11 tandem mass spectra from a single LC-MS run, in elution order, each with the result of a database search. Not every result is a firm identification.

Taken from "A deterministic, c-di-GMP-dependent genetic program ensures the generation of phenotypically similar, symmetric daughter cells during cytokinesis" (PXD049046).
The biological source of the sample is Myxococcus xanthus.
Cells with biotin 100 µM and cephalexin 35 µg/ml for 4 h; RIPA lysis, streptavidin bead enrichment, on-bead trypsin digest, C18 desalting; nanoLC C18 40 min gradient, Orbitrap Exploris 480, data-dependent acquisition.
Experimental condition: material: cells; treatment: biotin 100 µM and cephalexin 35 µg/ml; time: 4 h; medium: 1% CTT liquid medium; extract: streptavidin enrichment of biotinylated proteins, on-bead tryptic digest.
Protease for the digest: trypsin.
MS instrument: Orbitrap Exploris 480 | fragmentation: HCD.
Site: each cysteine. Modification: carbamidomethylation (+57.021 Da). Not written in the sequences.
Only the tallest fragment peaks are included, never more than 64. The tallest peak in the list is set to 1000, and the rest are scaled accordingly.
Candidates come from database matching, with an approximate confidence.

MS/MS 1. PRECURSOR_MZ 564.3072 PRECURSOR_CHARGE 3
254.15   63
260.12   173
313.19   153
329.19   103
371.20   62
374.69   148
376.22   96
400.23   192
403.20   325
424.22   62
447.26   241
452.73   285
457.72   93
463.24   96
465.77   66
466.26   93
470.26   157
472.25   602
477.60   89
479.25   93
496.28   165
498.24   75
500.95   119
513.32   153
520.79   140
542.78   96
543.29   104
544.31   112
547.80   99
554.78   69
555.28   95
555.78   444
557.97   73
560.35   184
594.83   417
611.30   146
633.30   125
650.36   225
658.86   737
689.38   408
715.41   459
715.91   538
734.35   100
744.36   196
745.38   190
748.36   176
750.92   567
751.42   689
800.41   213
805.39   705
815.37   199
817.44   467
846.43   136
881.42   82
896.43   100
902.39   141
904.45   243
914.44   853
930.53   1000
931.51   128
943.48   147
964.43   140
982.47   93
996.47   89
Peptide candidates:
1. STALQTRPPSHLAPGR picked at isotope +2 (probable, 90%)
Monoisotopic mass: 1687.9118 Da
Intensity explained: 38%
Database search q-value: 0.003
Labelled peaks: 658.86 y12(2+) | 751.42 y14(2+) M+1 | 750.92 y14(2+) | 715.91 y13(2+) M+1 | 817.44 y8-17 | 715.41 y13(2+) | 594.83 y11(2+) | 650.36 y12-17(2+) | 400.23 y4 | 260.12 b3 | 496.28 y5-17 | 513.32 y5 | 313.19 internal ALQ | 931.51 y9 | 500.95 y14(3+) | 544.31 y10(2+) | 329.19 y3 | 466.26 y9(2+) | 557.97 prec-17(3+) | 371.20 b7-17(2+)

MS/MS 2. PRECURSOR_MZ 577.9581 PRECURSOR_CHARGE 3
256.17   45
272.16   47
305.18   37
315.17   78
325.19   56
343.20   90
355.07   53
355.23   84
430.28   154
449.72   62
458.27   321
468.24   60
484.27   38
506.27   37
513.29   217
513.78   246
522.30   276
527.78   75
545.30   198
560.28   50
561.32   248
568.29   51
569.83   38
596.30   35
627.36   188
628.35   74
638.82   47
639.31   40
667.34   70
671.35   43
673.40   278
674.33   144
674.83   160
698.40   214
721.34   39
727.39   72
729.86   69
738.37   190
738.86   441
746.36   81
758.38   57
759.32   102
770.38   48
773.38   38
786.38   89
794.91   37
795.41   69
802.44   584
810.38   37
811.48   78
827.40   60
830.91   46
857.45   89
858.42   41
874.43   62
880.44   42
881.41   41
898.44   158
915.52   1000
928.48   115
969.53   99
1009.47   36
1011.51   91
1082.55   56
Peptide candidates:
1. AAIQAGRDDLAAQ[-17.0265]YASK (unlikely, 35%)
Labelled peaks: 738.86 y14(2+) | 674.83 y13(2+) | 898.44 b9 | 1011.51 b10 | 786.38 y15-18(2+) | 729.86 y14-18(2+) | 795.41 y15(2+) | 449.72 b9(2+) | 468.24 y4 | 1082.55 b11 | 568.29 b12-18(2+) | 830.91 y16(2+) | 256.17 b3 | 880.44 b9-18 | 881.41 b9-17 | 639.31 y12(2+) | 721.34 y7 | 305.18 y3 | 506.27 b10(2+)

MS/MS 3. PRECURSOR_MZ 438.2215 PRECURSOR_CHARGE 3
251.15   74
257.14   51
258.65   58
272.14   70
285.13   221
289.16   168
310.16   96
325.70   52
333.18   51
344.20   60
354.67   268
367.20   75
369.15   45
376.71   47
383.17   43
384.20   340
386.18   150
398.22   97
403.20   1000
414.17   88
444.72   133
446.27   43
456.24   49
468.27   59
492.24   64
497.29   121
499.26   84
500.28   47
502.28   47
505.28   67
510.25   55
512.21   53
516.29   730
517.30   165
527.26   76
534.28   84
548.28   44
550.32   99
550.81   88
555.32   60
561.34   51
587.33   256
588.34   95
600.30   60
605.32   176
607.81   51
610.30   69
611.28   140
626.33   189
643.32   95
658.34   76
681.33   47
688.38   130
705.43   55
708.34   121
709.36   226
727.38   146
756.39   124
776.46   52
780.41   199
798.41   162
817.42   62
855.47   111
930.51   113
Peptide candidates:
1. IK[+226.0776]HPGEMFK (possible, 40%)
Labelled peaks: 354.67 y6(2+) | 605.32 b3 | 611.28 y5 | 444.72 b6(2+) | 708.34 y6 | 468.27 b2 | 510.25 b7(2+)

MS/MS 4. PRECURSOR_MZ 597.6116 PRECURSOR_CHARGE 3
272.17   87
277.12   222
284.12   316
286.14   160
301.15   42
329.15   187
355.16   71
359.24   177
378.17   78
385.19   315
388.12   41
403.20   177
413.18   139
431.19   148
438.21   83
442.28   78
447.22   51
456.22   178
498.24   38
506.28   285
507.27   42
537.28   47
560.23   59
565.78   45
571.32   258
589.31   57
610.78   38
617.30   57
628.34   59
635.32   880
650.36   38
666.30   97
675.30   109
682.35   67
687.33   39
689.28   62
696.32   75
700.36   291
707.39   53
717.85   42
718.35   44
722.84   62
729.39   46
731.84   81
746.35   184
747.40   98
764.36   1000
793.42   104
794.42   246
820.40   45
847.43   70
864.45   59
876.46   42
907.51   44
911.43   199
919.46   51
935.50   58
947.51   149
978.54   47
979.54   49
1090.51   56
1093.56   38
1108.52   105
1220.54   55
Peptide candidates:
1. EIAEGKHDDIPEGAFY (possible, 60%)
Labelled peaks: 911.43 y8 | 329.15 y2 | 1108.52 b10 | 666.30 y12-17(2+) | 731.84 b14(2+) | 696.32 b13(2+) | 722.84 b14-18(2+) | 628.34 b6 | 1090.51 b10-18 | 687.33 b13-18(2+)

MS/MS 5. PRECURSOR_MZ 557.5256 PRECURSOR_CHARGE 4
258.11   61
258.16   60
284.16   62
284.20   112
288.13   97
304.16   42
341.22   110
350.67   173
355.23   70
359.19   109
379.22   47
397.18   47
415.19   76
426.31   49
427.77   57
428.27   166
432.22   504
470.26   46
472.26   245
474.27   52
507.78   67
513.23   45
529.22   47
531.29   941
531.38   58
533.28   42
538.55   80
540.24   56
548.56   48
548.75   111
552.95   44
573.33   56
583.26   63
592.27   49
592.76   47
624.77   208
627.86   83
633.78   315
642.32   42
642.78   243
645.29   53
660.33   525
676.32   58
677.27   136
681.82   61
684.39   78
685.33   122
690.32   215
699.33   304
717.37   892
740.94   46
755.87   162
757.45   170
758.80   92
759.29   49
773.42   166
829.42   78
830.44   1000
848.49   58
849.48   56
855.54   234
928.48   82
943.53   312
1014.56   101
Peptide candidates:
1. WTGKN[+0.9840]GQHDASTLIWVQER (probable, 90%)
Monoisotopic mass: 2226.0818 Da
Intensity explained: 61%
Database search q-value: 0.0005
Labelled peaks: 830.44 y6 | 531.29 y4 | 717.37 y5 | 432.22 y3 | 633.78 b12-18(2+) | 943.53 y7 | 699.33 b13(2+) | 472.26 y7(2+) | 642.78 b12(2+) | 690.32 b13-18(2+) | 350.67 y5-17(2+) | 755.87 b14(2+) | 548.75 b10(2+) | 359.19 y5(2+) | 288.13 b2 | 415.19 y3-17 | 583.26 b11-18(2+) | 258.11 internal QE | 540.24 b10-17(2+) | 645.29 b6 | 513.23 b9(2+) | 304.16 y2

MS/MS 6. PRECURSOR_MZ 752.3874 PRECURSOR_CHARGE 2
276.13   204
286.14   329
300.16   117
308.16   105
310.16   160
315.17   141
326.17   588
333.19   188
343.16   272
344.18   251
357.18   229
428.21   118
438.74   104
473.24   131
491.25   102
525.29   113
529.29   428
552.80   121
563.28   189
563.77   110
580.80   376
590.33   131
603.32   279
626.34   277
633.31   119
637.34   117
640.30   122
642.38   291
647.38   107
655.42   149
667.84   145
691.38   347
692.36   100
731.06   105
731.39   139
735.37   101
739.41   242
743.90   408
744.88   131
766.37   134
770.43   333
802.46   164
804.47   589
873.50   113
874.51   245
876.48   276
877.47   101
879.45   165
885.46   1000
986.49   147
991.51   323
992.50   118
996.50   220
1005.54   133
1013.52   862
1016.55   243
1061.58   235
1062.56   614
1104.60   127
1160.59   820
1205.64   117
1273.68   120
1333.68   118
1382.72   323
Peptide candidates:
1. ETLFQDQLK[+226.0776]R (probable, 90%)
Monoisotopic mass: 1502.7551 Da
Intensity explained: 38%
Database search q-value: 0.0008
Organism: Myxococcus xanthus
Labelled peaks: 885.46 y5 | 1013.52 y6 | 1160.59 y7 | 326.17 b3-18 | 529.29 y2 | 580.80 y7(2+) | 770.43 y4 | 642.38 y3 | 344.18 b3 | 357.18 internal DQL | 996.50 y6-17 | 473.24 b4-18 | 1273.68 y8 | 637.34 y8(2+) | 491.25 b4

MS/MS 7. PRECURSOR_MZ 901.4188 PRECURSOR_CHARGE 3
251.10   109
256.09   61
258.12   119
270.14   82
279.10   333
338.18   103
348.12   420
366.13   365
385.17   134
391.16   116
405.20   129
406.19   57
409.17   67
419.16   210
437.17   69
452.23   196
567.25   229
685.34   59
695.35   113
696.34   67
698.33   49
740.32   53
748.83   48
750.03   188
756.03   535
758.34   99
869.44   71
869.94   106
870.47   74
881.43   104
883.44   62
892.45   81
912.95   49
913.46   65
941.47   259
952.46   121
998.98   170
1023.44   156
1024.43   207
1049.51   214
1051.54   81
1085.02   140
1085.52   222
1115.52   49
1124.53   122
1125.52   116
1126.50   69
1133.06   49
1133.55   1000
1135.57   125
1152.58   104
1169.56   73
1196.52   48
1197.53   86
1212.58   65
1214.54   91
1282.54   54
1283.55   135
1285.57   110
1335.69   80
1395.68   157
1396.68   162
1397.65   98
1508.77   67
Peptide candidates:
1. YDSAPATDGSGTALGWTVAWKN[+0.9840]NYR (probable, 85%)
2. YDSAPATDGSGTALGWTVAWKNN[+0.9840]YR (unlikely, 10%)
Monoisotopic mass: 2701.2409 Da
Intensity explained: 64%
Organism: Streptomyces avidinii
Labelled peaks for the first candidate: 1133.55 y21(2+) | 348.12 b3-18 | 366.13 b3 | 279.10 b2 | 941.47 y17(2+) | 567.25 y4 | 1085.52 y20(2+) M+1 | 1049.51 y19(2+) | 419.16 b4-18 | 452.23 y3 | 998.98 y18(2+) | 1396.68 y11 M+1 | 1395.68 y11 | 1085.02 y20(2+) | 385.17 internal PATD | 1124.53 y21-18(2+) | 952.46 y7 | 258.12 internal AW | 695.35 y5 | 251.10 a2 | 869.94 y15(2+) M+1 | 881.43 y6 | 1152.58 y9 | 338.18 y2 | 270.14 internal PAT | 1051.54 y8 | 869.44 y15(2+) | 437.17 b4 | 409.17 a4 | 1508.77 y12 | 1212.58 y23(2+) | 913.46 y16(2+) M+1 | 912.95 y16(2+)

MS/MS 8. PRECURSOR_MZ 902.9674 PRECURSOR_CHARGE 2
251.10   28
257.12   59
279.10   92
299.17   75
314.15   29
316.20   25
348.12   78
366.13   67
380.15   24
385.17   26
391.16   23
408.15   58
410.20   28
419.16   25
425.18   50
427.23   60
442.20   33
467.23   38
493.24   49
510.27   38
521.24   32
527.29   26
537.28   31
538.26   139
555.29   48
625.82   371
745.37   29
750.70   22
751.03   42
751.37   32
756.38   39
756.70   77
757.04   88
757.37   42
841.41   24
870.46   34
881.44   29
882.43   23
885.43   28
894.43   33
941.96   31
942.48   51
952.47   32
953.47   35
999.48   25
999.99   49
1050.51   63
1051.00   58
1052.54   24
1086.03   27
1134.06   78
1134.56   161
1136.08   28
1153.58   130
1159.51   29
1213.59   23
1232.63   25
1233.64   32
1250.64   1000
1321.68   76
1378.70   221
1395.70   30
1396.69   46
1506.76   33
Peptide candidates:
1. LNAQGAPPLSEEYLFR (probable, 90%)
Monoisotopic mass: 1803.9155 Da
Intensity explained: 55%
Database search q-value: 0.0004
Specificity: one end was not made by the enzyme
Labelled peaks: 1250.64 y10 | 625.82 y10(2+) | 1378.70 y12 | 538.26 b6-17 | 1153.58 y9 | 1321.68 y11 | 299.17 b3 | 427.23 b4 | 257.12 internal AQG | 555.29 b6 | 467.23 b5-17 | 1506.76 y13 | 1233.64 y10-18 M+1 | 537.28 b6-18 | 314.15 internal NAQ | 745.37 y13-17(2+) | 410.20 b4-17 | 1232.63 y10-18

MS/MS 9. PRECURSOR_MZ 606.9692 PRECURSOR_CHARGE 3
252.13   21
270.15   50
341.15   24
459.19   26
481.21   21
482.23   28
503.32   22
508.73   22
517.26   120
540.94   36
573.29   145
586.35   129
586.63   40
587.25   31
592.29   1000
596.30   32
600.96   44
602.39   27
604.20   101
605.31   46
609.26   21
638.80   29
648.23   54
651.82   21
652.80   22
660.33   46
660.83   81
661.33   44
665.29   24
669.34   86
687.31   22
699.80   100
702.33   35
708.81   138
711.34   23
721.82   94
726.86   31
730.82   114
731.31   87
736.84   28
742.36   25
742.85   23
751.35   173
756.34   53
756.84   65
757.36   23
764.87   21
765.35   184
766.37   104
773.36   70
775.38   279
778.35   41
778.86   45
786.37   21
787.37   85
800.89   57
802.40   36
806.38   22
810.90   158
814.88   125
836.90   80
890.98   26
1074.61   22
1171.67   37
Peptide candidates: no reliable match

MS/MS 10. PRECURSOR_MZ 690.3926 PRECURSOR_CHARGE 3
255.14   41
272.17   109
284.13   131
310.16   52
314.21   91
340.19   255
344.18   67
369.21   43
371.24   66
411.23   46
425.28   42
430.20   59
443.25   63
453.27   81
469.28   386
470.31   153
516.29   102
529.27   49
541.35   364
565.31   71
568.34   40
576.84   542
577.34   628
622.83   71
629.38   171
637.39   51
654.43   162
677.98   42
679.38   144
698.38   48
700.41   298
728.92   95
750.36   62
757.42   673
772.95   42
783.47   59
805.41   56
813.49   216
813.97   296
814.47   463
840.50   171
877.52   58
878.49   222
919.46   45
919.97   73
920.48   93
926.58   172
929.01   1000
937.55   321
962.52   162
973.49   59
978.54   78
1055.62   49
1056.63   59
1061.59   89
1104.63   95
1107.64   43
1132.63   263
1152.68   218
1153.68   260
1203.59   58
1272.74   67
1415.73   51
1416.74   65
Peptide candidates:
1. LVTELGVLDVAPGEIAVVPR with a sodium ion in place of a proton (+21.982 Da) (unlocalised) (probable, 90%)
Organism: Myxococcus xanthus
Labelled peaks: 929.01 y18(2+) | 757.42 y15(2+) | 814.47 y16(2+) M+1 | 469.28 y9(2+) | 541.35 y5 | 937.55 y9 | 813.97 y16(2+) | 1132.63 b11 | 878.49 y17(2+) | 840.50 y8 | 962.52 b9 | 654.43 y6 | 470.31 y4 | 679.38 y13(2+) | 284.13 internal PGE | 272.17 y2 | 728.92 y14(2+) | 1104.63 a11 | 314.21 b3 | 1061.59 b10 | 978.54 y19(2+) | 622.83 y12(2+) | 344.18 internal TEL | 371.24 y3 | 1416.74 b14 M+1 | 443.25 b4 | 783.47 y7 | 1415.73 b14 | 255.14 y2-17

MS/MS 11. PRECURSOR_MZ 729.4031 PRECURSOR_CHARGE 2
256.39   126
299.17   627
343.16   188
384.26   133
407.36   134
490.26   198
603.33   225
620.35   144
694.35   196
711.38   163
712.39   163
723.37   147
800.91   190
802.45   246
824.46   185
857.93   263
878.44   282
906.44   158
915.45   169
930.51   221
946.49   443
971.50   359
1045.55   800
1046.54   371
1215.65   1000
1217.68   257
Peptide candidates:
1. LQGIVDDLLDLSR picked at isotope +1 (probable, 90%)
Monoisotopic mass: 1455.7933 Da
Intensity explained: 44%
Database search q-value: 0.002
Labelled peaks: 1215.65 y11 | 1045.55 y9 | 299.17 b3 | 946.49 y8 | 490.26 y4 | 723.37 b7-18